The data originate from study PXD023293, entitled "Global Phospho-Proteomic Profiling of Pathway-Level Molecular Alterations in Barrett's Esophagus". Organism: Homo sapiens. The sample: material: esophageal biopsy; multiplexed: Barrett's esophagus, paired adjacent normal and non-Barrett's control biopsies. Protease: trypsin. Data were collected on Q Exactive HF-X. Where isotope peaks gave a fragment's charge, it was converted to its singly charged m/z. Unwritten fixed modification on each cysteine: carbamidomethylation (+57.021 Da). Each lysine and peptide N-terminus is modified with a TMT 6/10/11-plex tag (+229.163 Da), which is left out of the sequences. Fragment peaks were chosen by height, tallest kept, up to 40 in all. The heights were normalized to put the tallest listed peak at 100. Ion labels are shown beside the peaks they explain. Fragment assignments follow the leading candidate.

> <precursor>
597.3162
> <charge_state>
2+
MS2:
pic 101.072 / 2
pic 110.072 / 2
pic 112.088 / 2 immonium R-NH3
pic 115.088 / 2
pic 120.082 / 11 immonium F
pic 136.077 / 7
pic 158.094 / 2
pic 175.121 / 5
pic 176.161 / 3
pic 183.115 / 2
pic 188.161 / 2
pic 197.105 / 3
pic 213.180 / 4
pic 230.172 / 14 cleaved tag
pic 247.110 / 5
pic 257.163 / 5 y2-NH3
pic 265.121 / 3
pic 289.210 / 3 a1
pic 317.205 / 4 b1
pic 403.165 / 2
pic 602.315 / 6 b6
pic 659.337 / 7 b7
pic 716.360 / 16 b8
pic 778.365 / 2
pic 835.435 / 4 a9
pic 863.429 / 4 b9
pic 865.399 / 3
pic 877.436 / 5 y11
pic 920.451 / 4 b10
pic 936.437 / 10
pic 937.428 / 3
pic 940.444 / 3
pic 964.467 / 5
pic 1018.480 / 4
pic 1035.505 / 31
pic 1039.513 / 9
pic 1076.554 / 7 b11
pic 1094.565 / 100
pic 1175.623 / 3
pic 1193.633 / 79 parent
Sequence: SGGGGGGGFGRV
Chance of being right: 99%
Modified residues: only the fixed ones
Error: +2.2 ppm
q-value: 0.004
Protein: Keratin, type II cytoskeletal 5 (KRT5, P13647)
Protein's organism: Homo sapiens
Measured neutral mass: 1192.618 Da
Cleavage: one end was not made by the enzyme
Order not shown by the fragments: none